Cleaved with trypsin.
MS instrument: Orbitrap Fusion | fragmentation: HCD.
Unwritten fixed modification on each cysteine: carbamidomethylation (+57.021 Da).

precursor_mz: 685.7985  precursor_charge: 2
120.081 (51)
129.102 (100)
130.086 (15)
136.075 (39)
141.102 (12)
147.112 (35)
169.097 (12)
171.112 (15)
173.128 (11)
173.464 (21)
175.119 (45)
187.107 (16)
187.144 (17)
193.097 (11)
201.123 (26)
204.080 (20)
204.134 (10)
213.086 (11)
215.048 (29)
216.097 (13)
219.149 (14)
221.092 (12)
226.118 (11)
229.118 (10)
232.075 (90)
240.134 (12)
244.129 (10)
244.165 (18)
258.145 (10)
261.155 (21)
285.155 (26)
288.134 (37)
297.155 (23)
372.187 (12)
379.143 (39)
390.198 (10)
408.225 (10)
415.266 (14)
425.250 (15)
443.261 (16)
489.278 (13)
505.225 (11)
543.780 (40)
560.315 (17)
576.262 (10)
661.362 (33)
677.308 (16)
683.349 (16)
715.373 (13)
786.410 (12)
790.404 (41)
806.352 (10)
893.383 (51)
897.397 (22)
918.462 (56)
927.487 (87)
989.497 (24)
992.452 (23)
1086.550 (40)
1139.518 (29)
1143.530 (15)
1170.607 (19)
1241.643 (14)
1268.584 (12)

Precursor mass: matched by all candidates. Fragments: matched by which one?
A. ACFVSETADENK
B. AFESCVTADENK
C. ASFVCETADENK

ACFVSETADENK (A). Matches (b and y ions) = 12 for A, 6 for B and 7 for C.

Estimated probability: 0.99
Explained peaks: 147.11: y1 +K, 261.16: y2 +N, 390.20: y3 +E, 505.23: y4 +D, 576.26: y5 +A, 677.31: y6 +T, 806.35: y7 +E, 893.38: y8 +S, 992.45: y9 +V, 1139.52: y10 +F, 232.08: b2 +AC, 379.14: b3 +F, 129.10: y1-18, 130.09: y1-17, 244.13: y2-17, 372.19: y3-18, 204.08: a2, 120.08: Imm-F